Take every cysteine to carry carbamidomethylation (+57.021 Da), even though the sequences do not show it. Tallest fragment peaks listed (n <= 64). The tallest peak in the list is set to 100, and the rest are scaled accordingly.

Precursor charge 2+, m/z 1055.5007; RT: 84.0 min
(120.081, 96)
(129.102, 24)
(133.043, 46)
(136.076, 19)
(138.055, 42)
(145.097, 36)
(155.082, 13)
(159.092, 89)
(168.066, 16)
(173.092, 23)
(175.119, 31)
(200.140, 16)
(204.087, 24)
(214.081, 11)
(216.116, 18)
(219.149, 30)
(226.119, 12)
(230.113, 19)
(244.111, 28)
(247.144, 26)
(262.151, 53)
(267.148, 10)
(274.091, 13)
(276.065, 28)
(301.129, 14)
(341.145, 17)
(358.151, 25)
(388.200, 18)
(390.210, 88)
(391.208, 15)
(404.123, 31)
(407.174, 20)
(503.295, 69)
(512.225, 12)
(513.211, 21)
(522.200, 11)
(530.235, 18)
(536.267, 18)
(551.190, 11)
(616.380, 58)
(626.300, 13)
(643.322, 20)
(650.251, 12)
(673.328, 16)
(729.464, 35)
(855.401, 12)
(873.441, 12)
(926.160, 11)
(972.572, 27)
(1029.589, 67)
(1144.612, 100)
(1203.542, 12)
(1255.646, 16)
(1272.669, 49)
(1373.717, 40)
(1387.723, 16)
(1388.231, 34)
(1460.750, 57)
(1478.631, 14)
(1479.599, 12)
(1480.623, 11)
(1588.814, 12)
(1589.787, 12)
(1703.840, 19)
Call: VFCDQSTQN[Deamidated]GGWLLIQSR
Posterior probability: 0.99
Elemental formula: C91H140N26O30S | Error: -3.8 ppm | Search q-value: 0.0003
Explained peaks: 120.081 = Imm-F; 133.043 = Imm-C(cam); 159.092 = Imm-W; 175.119 = y1; 219.149 = a2; 230.113 = internal TQ; 247.144 = b2; 262.151 = y2; 276.065 = internal CD; 301.129 = internal GGW; 390.210 = y3; 404.123 = internal CDQ; 407.174 = b3; 503.295 = y4; 522.200 = b4; 551.190 = internal FCDQ; 616.380 = y5; 729.464 = y6; 972.572 = y8; 1029.589 = y9; 1144.612 = y10; 1255.646 = y11-17; 1272.669 = y11; 1373.717 = y12; 1460.750 = y13; 1588.814 = y14; 1703.840 = y15

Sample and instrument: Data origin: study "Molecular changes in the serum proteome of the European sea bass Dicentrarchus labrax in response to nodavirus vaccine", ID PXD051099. In terms of species, the sample is from Dicentrarchus labrax. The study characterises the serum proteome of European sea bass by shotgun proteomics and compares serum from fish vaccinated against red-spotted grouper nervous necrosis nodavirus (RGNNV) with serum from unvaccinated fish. Sample conditions: material: blood serum. Cleavage enzyme: trypsin. Instrument used: Orbitrap Exploris 480.